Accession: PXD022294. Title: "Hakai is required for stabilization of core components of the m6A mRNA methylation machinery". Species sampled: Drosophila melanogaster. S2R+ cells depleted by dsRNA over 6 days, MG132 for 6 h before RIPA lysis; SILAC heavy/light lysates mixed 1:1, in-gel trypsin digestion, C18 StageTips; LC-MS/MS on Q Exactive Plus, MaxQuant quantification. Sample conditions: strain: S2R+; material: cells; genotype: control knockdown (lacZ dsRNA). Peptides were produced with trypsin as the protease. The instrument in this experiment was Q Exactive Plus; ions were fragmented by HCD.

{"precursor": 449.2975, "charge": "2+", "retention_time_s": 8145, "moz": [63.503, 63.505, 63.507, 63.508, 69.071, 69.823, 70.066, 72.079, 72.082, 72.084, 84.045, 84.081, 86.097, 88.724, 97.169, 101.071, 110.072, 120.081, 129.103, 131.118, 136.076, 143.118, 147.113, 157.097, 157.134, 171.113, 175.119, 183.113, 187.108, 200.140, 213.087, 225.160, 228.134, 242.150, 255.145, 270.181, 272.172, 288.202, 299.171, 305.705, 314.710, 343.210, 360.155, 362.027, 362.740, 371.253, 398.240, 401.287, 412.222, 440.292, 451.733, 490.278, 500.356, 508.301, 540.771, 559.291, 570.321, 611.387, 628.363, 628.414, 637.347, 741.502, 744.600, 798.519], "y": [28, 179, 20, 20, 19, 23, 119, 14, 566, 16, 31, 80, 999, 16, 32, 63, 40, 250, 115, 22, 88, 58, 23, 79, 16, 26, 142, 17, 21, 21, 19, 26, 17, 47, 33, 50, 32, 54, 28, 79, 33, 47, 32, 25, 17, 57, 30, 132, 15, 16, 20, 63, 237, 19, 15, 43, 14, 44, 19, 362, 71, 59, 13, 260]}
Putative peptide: VGIQVLLR
Certainty: high
Could also be: -
Mods: none; Calculated mass: 896.5807 Da; Precursor mass error: -0.3 ppm; Intensity explained: 68%; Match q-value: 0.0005; Neutral mass: 896.580 Da; Residues whose order the peaks leave open: none
Explained peaks: 72.08 [Imm-V], 84.05 [Imm-Q-17], 86.10 [Imm-L/I], 101.07 [Imm-Q], 129.10 [a_2], 143.12 [internal GI-28], 157.10 [b_2], 171.11 [internal GI], 175.12 [y_1], 228.13 [internal QV], 242.15 [internal IQ], 270.18 [b_3], 288.20 [y_2], 299.17 [internal GIQ], 314.71 [y_5^2], 362.74 [y_6-17^2], 371.25 [y_6^2], 398.24 [b_4], 401.29 [y_3], 440.29 [p-18^2], 500.36 [y_4], 611.39 [y_5-17], 628.41 [y_5], 741.50 [y_6], 798.52 [y_7]
Likely interfering peptide: KAPDFM(+15.99)FFAPR, charge 3, m/z 448.23; its peaks: 200.14 [b_2], 272.17 [y_2], 343.21 [y_3], 412.22 [b_4], 490.28 [y_4], 559.29 [b_5], 637.35 [y_5]